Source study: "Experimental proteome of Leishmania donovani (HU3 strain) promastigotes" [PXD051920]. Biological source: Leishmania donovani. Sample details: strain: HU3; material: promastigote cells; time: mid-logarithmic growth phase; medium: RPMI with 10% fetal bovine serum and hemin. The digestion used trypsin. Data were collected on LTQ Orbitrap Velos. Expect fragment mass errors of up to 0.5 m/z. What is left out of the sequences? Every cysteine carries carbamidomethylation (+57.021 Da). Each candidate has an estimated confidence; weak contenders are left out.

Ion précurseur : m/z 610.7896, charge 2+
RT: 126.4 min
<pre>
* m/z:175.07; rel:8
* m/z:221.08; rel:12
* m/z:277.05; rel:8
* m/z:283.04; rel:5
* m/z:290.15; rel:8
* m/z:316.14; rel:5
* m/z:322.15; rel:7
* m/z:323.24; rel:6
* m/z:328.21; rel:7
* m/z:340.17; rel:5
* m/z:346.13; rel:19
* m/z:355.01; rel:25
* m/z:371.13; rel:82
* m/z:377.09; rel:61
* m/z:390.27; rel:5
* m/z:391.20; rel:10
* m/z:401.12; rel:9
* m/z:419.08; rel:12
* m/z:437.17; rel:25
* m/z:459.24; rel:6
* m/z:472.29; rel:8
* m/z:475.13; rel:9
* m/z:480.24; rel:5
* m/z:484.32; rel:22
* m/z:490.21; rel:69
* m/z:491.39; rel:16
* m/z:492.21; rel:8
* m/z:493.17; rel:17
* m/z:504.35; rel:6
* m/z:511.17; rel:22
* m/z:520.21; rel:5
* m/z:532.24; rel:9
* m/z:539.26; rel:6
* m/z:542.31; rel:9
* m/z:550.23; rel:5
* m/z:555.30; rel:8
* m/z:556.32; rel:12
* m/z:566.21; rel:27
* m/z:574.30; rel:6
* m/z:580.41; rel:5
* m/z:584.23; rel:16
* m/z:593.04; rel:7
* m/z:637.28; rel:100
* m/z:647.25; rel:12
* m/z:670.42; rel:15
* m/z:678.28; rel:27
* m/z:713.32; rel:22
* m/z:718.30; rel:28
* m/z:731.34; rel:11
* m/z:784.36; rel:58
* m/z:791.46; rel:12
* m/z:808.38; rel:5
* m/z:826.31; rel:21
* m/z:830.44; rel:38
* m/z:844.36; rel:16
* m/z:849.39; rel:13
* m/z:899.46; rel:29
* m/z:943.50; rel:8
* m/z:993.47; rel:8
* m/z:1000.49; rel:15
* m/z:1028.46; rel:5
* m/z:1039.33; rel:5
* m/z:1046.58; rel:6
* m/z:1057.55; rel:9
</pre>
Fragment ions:
mz,ion
175.07,y1
290.15,y2
377.09,y3
490.21,y4
637.28,y5
784.36,y6
899.46,y7
1000.49,y8
1057.55,y9
221.08,b2
322.15,b3
437.17,b4
584.23,b5
731.34,b6
844.36,b7
472.29,y4-H2O
520.21,y9-H2O 2+
419.08,b4-H2O
566.21,b5-H2O
713.32,b6-H2O
826.31,b7-H2O
1028.46,b9-H2O
491.39,y4 iso1
Candidate sequences: {"YGTDFFISDR": "near certain, 99%"}
Chemical formula: C56H77N13O18
Precursor error: +11.2 ppm
Bond coverage: 9 of 9
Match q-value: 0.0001
Neutral mass: 1219.565 Da
Residues whose order the peaks leave open: none